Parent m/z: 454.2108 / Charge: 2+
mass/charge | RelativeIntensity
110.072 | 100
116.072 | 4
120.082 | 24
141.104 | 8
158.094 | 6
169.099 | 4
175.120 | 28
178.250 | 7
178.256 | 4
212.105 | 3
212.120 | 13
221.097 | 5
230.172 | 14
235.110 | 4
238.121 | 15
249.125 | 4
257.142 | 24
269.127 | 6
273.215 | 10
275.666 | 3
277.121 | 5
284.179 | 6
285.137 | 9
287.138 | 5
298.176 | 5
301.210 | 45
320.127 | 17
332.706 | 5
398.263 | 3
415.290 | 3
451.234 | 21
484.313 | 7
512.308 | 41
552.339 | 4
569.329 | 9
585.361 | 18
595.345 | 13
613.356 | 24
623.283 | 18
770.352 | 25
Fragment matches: 110.072 (Imm-H) | 120.082 (Imm-F) | 158.094 (y1-NH3) | 175.120 (y1) | 249.125 (internal FE-CO) | 257.142 (a2) | 277.121 (internal FE) | 285.137 (b2) | 287.138 (y2-NH3) | 320.127 (internal FGD) | 451.234 (y3) | 623.283 (y5) | 770.352 (y6)
Suggested sequence: HFGDFER (very likely, 90%)
Modified residues: none
Chemical formula: C41H54N12O12
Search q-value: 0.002
Measured neutral mass: 906.407 Da
Residues whose order the peaks leave open: G3-D4, F5-E6

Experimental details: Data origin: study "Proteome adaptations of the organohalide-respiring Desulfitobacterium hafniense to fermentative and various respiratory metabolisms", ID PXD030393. The sample analysed here came from Desulfitobacterium hafniense DCB-2. The digesting enzyme was trypsin. The instrument was Orbitrap Fusion Lumos, and the fragmentation method was HCD.